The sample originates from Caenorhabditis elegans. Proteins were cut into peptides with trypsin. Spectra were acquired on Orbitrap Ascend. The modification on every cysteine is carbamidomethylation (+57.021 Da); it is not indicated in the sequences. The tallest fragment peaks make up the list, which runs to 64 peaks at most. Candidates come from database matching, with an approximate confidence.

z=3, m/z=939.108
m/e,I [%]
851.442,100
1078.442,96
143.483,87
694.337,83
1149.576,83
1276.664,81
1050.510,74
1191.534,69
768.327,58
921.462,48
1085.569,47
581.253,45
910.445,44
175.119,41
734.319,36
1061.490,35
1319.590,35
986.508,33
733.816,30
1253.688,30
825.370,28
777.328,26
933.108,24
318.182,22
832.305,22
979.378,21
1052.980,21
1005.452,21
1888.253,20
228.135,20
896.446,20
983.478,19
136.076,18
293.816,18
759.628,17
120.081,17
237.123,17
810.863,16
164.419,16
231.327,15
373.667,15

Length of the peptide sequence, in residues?
Residues: 23.

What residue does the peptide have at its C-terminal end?
Arginine, written R.

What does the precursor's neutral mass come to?
A neutral mass of 2814.302 Da follows from (m/z − 1.00728) × 3.

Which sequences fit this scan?
ADYEDHTFVLQM(ox)SIVENIICVM(ox)R - 99%

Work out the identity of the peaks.
120.081 (immonium F), 136.076 (immonium Y), 175.119 (y1), 228.135 (int NI), 581.253 (y4), 694.337 (y5), 733.816 (b12^2), 734.319 (b12^2 13C), 768.327 (b13-H2O^2), 777.328 (b13^2), 825.370 (b14-NH3^2), 832.305 (b7), 921.462 (y7), 933.108 (prec-H2O^3), 979.378 (b8), 986.508 (y8-CH4SO), 1050.510 (y8), 1052.980 (b18-NH3^2), 1061.490 (b18^2), 1078.442 (b9), 1085.569 (y9-CH4SO), 1149.576 (y9), 1191.534 (b10), 1319.590 (b11)

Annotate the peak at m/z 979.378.
The signal at m/z 979.378 corresponds to b8, namely the first 8 residues (ADYEDHTF), charge 1+.